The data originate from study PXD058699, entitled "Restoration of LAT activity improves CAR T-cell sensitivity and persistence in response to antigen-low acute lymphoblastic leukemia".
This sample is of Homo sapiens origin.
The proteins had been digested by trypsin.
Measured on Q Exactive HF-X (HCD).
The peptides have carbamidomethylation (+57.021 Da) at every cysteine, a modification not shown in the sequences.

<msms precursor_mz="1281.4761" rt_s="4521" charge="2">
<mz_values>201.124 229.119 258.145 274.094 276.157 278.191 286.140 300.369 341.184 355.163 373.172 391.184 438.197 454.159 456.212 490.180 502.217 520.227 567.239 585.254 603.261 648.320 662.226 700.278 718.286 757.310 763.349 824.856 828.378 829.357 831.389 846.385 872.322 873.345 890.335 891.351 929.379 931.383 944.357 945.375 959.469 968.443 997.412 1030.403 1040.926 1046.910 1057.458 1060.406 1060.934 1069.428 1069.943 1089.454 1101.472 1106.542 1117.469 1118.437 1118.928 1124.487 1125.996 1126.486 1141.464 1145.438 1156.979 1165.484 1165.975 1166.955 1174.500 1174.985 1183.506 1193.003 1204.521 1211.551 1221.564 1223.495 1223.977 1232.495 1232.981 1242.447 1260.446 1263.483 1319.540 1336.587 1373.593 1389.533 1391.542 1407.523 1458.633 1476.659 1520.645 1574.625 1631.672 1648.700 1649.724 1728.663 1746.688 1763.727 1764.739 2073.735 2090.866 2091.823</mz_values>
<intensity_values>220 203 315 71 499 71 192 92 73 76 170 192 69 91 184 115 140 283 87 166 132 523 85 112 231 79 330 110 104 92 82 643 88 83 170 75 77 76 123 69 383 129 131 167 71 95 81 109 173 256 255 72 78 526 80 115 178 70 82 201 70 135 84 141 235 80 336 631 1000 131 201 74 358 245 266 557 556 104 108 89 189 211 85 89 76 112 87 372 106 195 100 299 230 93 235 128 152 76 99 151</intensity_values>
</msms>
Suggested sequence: DLGSTEDGDGT(ph)DDFLT(ph)DKEDEK
Conf.: 99%
Competing matches: n/a
Elemental formula: C97H150N24O53P2 | Monoisotopic mass: 2560.9255 Da | Error: +4.7 ppm | Matched intensity: 53% | Bonds covered: 16 of 21 | Organism: Homo sapiens
Marked peaks:
201.124	a2
229.119	b2
258.145	a3
276.157	y2
286.140	b3
355.163	b4-H2O
373.172	b4
391.184	y3
456.212	b5-H2O
502.217	y4-H2O
520.227	y4
585.254	b6-H2O
603.261	b6
648.320	y5
700.278	b7-H2O
718.286	b7
757.310	b8-H2O
763.349	y6
846.385	y7-H3PO4
872.322	b9-H2O
890.335	b9
944.357	y7
959.469	y8-H3PO4
1030.403	b11-H3PO4
1057.458	y8
1106.542	y9-H3PO4
1118.437	y20-H3PO4^2
1145.438	b12-H3PO4
1174.985	y21-H3PO4^2
1204.521	y9
1221.564	y10-H3PO4
1223.977	y21^2
1232.495	prec-H3PO4^2
1260.446	b13-H3PO4
1319.540	y10
1336.587	y11-H3PO4
1407.523	b14-H3PO4
1574.625	y13-H3PO4
1746.688	y15-H3PO4
2091.823	y18-H3PO4